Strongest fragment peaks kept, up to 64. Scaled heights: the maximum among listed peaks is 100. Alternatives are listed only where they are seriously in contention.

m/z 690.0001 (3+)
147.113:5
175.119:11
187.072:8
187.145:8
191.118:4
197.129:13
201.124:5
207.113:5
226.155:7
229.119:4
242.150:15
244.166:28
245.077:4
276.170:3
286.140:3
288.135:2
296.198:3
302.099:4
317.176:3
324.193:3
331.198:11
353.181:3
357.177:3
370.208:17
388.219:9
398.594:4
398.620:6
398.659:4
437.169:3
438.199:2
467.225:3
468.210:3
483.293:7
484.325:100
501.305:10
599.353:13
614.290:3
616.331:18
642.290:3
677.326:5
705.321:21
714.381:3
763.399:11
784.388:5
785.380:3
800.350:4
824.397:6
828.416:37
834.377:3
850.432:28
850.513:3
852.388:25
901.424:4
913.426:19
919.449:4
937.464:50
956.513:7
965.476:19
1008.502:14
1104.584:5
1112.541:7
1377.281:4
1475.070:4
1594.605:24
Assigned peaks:
- 147.113: y1 +K
- 244.166: y2 +P
- 331.198: y3 +S
- 388.219: y4 +G
- 501.305: y5 +L
- 616.331: y6 +D
- 763.399: y7 +F
- 850.432: y8 +S
- 937.464: y9 +S
- 1008.502: y10 +A
- 242.150: b2 +LQ
- 370.208: b3 +Q
- 483.293: b4 +L
- 784.388: b7 +DEG
- 913.426: b8 +E
- 226.155: y2-H2O
- 919.449: y9-H2O
- 353.181: b3-NH3
- 286.140: int DLG
- 302.099: int DEG
- 357.177: int QLD
- 437.169: int SSFD
Best match: LQQLDEGEFASSFDLGSPK
Confidence in the match: secure, 99%
Mods: none | Explained intensity: 41% | Bonds covered: 15 of 18 | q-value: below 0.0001 | Precursor neutral mass: 2066.978 Da | Residues whose order the peaks leave open: L1-Q2, D5-G7

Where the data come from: The biological material was derived from Schistosoma mansoni. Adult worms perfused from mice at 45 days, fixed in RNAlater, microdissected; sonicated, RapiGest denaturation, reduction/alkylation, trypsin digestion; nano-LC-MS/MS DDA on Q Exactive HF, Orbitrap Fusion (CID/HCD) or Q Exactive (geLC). Sample conditions: material: esophageal fragment; time: adult, 45 days after mouse infection. Protein cleavage by trypsin.